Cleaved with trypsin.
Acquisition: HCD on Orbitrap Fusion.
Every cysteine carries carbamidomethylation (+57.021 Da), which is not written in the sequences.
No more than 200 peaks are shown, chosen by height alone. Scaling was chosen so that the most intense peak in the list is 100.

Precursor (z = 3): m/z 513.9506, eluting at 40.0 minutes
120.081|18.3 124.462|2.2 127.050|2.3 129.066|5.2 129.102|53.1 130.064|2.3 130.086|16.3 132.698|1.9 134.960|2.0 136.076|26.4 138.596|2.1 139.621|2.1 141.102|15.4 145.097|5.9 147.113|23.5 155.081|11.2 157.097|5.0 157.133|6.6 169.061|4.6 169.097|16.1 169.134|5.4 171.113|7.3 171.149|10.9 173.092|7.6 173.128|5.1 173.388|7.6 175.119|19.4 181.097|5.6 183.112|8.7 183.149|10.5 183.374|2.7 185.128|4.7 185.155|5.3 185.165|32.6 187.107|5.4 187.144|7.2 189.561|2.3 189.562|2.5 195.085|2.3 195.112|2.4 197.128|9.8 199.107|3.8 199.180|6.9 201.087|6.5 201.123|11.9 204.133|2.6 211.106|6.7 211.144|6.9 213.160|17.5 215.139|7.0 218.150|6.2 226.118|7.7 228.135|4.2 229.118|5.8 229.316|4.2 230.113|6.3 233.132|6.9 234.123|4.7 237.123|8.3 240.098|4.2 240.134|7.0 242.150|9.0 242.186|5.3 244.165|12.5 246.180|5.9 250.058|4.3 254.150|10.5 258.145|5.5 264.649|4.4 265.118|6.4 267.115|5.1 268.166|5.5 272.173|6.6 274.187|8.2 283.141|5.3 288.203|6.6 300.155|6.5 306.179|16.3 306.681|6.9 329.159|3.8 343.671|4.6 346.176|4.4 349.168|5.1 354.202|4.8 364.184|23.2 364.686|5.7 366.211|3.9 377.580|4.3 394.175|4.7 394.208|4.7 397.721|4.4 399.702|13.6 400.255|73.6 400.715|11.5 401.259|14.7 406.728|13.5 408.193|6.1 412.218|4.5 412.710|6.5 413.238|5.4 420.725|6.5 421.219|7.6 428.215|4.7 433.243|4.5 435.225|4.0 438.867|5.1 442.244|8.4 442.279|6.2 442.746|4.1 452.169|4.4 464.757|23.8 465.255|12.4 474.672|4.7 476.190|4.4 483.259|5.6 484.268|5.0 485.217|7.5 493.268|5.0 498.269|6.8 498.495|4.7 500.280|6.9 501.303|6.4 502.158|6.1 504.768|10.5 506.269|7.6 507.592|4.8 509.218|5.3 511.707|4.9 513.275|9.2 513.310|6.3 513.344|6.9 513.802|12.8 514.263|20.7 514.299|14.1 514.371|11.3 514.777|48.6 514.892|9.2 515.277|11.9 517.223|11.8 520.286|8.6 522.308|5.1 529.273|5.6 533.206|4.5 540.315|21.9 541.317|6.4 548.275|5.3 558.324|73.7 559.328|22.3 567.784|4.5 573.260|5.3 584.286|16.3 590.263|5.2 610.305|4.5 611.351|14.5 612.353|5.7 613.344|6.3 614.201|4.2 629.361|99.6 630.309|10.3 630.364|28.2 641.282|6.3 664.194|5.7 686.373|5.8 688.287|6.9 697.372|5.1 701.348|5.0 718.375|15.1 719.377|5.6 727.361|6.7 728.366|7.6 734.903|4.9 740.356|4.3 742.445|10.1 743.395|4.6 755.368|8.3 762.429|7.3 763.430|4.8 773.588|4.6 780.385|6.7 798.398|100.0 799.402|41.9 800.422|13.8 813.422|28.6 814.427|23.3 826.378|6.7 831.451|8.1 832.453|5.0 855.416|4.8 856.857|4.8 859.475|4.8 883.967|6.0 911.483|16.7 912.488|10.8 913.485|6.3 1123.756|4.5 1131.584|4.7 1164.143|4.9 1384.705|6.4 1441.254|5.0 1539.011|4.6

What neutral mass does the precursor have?
1538.830 Da; that is (m/z − 1.00728) times 3.

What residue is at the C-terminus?
Lysine, symbol K.

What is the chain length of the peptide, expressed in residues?
Length: 16 residues.

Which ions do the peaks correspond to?
798.398 -> b8; 629.361 -> y7; 558.324 -> y6; 400.255 -> y4; 129.102 -> y1-H2O; 799.402 -> b8 iso1; 630.364 -> y7 iso1; 147.113 -> y1; 559.328 -> y6 iso1; 540.315 -> y6-H2O; 911.483 -> b9; 130.086 -> y1-NH3; 306.179 -> y7-H2O++; 169.097 -> b2; 141.102 -> a2; 401.259 -> y4 iso1; 611.351 -> y7-H2O; 399.702 -> b8++; 201.123 -> int(DI-CO); 155.081 -> int(PG); 912.488 -> b9 iso1; 183.149 -> int(PI-CO); 254.150 -> int(PGV); 742.445 -> y8; 197.128 -> b4-NH3++; 242.150 -> y5-H2O++; 171.113 -> int(TP-CO); 240.134 -> int(KE-H2O); 211.144 -> int(PI); 306.681 -> y7-H2O++ iso1; 780.385 -> b8-H2O; 157.133 -> int(IA-CO); 300.155 -> int(DIA); 420.725 -> y9-NH3++; 501.303 -> y5; 541.317 -> y6-H2O iso1; 913.485 -> b9 iso2; 230.113 -> int(AGT); 246.180 -> y2; 229.118 -> int(DI); 686.373 -> y14++; 612.353 -> y7-H2O iso1; 181.097 -> int(TP-H2O); 258.145 -> int(KE); 242.186 -> int(IK); 129.066 -> int(AG); 697.372 -> b15++; 157.097 -> int(GV); 734.903 -> y15++; 185.128 -> int(IA); 199.107 -> int(TP)

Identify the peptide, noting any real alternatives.
APIKESGDIAGTPGVK
Probability: 99%

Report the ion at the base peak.
m/z 798.398 is assigned as b8, that is, the first 8 residues (APIKESGD), charge 1+.

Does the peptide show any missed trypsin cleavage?
The enzyme failed to cut after K4, giving a count of 1.